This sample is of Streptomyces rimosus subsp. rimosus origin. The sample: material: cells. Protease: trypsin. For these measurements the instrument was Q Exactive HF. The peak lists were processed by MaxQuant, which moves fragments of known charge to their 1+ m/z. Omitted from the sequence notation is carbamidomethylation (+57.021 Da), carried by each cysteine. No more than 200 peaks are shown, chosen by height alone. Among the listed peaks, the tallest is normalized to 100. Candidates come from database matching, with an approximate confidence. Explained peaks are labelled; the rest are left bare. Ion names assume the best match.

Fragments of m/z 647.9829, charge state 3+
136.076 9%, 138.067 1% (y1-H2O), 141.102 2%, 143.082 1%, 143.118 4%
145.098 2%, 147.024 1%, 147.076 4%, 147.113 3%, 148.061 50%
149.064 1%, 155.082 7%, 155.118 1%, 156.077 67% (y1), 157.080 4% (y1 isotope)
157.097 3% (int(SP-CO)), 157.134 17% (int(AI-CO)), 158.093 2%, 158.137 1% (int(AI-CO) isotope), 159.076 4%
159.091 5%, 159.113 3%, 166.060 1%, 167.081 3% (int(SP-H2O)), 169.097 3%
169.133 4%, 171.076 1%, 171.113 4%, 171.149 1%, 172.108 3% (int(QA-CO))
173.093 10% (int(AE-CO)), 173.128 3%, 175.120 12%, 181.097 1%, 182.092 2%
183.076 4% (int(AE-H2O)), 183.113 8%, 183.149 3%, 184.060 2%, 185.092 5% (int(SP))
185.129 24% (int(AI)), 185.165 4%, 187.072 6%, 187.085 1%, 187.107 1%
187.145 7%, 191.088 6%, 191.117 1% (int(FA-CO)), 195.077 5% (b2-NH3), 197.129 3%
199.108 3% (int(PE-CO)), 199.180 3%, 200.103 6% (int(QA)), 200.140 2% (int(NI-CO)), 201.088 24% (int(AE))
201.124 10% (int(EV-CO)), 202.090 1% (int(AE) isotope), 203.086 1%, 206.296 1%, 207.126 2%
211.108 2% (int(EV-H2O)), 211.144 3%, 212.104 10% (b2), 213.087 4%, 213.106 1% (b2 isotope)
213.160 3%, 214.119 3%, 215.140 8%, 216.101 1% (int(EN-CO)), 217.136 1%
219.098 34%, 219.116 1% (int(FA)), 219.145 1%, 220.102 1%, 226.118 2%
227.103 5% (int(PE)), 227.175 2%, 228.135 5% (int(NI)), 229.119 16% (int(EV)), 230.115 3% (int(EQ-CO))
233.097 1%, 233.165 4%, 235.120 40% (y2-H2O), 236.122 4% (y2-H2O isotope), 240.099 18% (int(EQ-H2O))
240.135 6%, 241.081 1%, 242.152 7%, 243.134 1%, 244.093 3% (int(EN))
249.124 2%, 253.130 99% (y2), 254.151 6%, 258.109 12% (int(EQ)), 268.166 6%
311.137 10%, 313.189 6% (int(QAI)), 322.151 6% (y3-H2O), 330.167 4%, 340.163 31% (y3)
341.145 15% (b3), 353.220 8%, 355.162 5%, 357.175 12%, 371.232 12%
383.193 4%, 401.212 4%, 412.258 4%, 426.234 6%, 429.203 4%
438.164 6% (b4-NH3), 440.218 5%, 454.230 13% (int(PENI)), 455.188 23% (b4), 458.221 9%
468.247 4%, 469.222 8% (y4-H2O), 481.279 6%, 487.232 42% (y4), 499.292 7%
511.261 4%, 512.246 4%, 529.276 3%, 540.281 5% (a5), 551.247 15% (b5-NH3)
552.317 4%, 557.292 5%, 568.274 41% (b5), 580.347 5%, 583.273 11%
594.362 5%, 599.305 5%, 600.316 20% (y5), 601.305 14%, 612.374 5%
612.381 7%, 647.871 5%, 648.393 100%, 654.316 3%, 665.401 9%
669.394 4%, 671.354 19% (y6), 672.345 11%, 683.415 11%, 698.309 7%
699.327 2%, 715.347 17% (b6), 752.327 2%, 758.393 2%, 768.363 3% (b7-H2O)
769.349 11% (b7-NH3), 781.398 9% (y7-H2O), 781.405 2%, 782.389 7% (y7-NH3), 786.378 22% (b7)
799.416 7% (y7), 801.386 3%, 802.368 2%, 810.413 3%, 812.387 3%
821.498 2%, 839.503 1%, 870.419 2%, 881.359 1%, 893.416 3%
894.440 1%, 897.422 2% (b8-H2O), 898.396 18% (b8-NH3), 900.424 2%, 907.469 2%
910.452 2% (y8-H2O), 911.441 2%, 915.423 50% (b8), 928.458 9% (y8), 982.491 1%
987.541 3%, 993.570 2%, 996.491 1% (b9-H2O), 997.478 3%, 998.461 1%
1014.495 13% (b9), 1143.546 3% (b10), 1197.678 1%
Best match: NPENIFAEVEQAIFSPH [0.99]
Mods: none; Explained intensity: 56%; Bond coverage: 15 of 16; Observed mass: 1940.927 Da; Termini: one end was not made by the enzyme